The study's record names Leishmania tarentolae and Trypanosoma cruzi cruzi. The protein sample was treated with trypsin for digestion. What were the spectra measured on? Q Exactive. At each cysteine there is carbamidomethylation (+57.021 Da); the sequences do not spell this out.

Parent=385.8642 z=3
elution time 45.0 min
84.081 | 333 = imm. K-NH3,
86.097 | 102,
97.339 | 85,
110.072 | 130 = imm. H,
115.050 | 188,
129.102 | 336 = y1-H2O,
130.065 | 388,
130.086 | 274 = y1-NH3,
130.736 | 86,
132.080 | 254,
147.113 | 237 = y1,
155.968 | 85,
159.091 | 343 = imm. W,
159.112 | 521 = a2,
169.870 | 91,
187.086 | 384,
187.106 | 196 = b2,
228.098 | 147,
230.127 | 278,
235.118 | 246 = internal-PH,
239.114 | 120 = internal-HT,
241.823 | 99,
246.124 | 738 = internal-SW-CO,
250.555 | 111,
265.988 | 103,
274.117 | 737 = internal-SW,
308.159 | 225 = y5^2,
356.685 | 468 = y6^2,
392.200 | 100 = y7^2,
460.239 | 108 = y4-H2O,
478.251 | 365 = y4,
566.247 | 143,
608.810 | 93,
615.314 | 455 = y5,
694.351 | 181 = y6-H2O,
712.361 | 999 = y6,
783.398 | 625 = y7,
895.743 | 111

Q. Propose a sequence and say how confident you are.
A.
1. VSWAPHTTEK, 0.99

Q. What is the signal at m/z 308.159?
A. The ion y5^2 gives the peak at m/z 308.159; it corresponds to the last 5 residues (HTTEK), charge 2+.

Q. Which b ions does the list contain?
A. b2.